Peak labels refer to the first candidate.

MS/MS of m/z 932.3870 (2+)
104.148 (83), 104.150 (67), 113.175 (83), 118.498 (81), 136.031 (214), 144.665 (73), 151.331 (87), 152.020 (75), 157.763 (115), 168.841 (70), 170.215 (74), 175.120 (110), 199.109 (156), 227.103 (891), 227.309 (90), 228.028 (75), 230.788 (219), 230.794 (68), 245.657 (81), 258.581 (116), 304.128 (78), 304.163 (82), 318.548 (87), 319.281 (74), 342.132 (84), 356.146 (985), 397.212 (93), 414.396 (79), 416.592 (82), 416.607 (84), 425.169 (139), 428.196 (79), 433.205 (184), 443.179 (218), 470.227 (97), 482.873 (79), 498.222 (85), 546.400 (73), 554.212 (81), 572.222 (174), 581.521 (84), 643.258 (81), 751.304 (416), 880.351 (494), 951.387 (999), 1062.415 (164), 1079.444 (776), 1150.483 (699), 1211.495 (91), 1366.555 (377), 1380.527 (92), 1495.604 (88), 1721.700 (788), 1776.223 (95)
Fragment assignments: 175.120 y1, 304.163 y2, 433.205 y3, 751.304 y6, 880.351 y7, 951.387 y8, 1079.444 y9, 1150.483 y10, 1366.555 y12, 1495.604 y13, 1721.700 y15, 498.222 b5, 1062.415 y9-NH3, 470.227 a5, 199.109 int PE-CO, 227.103 int PE, 356.146 int PEE, 443.179 int PEES, 572.222 int PEESE, 643.258 int PEESEA
Best candidate: AAPEESEAQAEGC(+71.04)SEER
ID confidence: medium, 70%
Observed mass: 1862.759 Da

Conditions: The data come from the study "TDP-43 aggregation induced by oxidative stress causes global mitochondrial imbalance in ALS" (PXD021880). Taxonomy: Mus musculus. The proteins had been digested by trypsin. Spectra were acquired on Q Exactive HF. Where isotope peaks gave a fragment's charge, it was converted to its singly charged m/z.